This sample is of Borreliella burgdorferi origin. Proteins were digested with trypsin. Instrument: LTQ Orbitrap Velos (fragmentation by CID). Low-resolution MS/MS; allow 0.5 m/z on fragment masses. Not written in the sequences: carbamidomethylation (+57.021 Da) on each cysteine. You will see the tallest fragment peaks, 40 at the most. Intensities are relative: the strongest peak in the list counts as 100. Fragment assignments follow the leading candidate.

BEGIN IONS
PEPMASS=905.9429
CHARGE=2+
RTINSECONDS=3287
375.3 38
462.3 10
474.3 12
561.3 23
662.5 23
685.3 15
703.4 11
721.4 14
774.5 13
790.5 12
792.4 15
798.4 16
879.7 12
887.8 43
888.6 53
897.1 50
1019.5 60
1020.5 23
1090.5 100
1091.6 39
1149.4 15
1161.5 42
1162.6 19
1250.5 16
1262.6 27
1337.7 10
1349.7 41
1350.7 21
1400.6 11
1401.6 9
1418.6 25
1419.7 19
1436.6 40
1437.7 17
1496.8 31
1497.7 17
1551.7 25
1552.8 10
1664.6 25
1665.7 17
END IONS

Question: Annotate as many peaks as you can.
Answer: {"375.3": "y(3)", "474.3": "y(4)", "561.3": "y(5)", "662.5": "y(6)", "790.5": "y(7)", "1019.5": "y(9)", "1090.5": "y(10)", "1161.5": "y(11)", "1262.6": "y(12)", "1349.7": "y(13)", "1496.8": "y(14)", "798.4": "y(15)^2", "462.3": "b(4)", "721.4": "b(7)", "792.4": "b(8)", "1149.4": "b(11)", "1250.5": "b(12)", "1337.7": "b(13)", "1436.6": "b(14)", "1551.7": "b(15)", "1664.6": "b(16)", "703.4": "b(7)-H2O", "774.5": "b(8)-H2O", "1418.6": "b(14)-H2O", "897.1": "precursor-H2O^2", "1020.5": "y(9)+i", "1091.6": "y(10)+i", "1162.6": "y(11)+i", "1350.7": "y(13)+i", "1419.7": "b(14)-H2O+i", "1437.7": "b(14)+i", "1497.7": "y(14)+i", "1552.8": "b(15)+i", "1665.7": "b(16)+i"}

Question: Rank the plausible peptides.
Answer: SQVFSTAADNQTSVDIK
Confidence in the match: 0.99

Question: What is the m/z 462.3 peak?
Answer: At m/z 462.3 the ion is b(4), which denotes the first 4 residues (SQVF), charge 1+.